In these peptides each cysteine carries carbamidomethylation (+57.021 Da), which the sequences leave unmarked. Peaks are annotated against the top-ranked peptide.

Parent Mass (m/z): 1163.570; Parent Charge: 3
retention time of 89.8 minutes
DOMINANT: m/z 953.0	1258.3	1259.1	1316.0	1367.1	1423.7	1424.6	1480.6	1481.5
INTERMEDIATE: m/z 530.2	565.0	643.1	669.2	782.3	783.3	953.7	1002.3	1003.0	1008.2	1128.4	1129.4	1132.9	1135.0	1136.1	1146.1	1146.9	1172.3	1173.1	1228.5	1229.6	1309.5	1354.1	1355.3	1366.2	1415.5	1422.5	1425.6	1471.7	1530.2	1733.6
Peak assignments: 782.3 [y7] | 953.0 [y17^2] | 1172.3 [y21^2] | 1258.3 [y23^2] | 1316.0 [y24^2] | 1366.2 [y25^2] | 1423.7 [y26^2] | 1480.6 [y27^2] | 1530.2 [y28^2] | 530.2 [b5] | 643.1 [b6] | 1354.1 [b25^2] | 1128.4 [b11-18] | 669.2 [y6 or y18^3] | 1002.3 [b19-18^2 or y18^2]
Peptide call: DSDLVLDTDGDPLEVGSEYYIHAAMLPQVIGR
Confidence: very likely
Could also be: none in contention
PTMs: none | Chemical formula: C153H238N38O53S | Monoisotopic mass: 3487.6817 Da | Share of listed intensity explained: 45% | Bond coverage: 9 of 31 | Precursor neutral mass: 3487.688 Da | Cleavage: one end was not made by the enzyme | Residues whose order the peaks leave open: D1-L4, G10-D11, P12-V15, G16-M25, L26-R32

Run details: Proteins were proteolysed with trypsin. Method used for fragmentation: CID. Fragment tolerance: 0.5 m/z.